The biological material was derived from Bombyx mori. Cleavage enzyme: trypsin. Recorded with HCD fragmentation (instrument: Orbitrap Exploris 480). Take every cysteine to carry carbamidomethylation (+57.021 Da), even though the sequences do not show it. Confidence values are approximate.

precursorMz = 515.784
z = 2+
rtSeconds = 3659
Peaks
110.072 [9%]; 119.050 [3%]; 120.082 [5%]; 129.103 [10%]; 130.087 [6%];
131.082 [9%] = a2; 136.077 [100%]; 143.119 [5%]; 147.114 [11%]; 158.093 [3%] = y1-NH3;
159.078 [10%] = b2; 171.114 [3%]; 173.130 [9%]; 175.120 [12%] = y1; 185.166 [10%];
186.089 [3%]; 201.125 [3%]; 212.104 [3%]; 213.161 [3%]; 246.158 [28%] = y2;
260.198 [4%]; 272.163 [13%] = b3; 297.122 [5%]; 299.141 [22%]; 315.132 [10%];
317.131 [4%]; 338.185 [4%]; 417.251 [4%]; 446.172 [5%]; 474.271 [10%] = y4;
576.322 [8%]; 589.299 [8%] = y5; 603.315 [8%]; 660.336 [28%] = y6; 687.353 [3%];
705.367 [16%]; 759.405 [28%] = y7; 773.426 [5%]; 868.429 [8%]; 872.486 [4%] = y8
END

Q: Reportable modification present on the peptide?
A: None.

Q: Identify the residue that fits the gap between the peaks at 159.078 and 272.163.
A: The two peaks differ by 113.085; this matches leucine or isoleucine (L/I), residue mass 113.084.

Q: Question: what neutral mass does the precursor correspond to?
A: A neutral mass of 1029.553 Da follows from (m/z − 1.00728) × 2.

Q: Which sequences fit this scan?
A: SAIVADIDAR
Estimated confidence: 99%

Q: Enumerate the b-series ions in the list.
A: b2 and b3.

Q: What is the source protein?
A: Coatomer subunit epsilon (COPE, D2Y4R6), residues 89 to 98.

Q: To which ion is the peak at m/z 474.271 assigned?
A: Ion y4 is the peak at m/z 474.271: the last 4 residues (IDAR), charge 1+.

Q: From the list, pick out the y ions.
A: y1, y2, y4, y5, y6, y7 and y8.